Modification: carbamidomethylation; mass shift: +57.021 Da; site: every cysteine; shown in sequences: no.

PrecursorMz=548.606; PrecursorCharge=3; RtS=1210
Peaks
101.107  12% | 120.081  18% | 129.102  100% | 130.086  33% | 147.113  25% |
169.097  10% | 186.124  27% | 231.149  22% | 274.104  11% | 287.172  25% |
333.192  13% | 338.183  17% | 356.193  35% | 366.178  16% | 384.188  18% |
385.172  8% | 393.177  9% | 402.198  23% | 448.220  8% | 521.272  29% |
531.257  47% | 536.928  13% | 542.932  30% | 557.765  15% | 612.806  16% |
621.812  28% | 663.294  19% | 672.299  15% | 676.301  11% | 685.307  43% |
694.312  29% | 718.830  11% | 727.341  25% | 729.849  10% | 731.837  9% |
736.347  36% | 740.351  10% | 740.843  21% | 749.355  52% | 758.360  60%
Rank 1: KGTDFQLNQLEGKK, carrying a calcium ion in place of two protons (+37.947 Da) at an undetermined site
Match confidence: 0.90
Runners-up: n/a
Interpreted peaks:
mz,ion
101.107,a1+
120.081,imm(F)
129.102,y1-H2O+
130.086,y1-NH3+
147.113,y1+
169.097,b2-NH3+
186.124,b2+
274.104,int. GTD
287.172,b3+
356.193,int. QLN
384.188,b4-H2O+
385.172,b4-NH3+
402.198,b4+
531.257,b5-H2O+
542.932,precursor-NH3+++
612.806,y10-H2O++
621.812,y10++
676.301,b12-H2O++
685.307,b12++
729.849,y12++
740.843,b13-NH3++
749.355,b13++
758.360,y13++

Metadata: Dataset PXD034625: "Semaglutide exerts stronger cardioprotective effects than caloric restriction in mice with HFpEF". Taxon: Mus musculus. Recorded for this sample: material: blood plasma. Protease: trypsin. Fragmentation: HCD.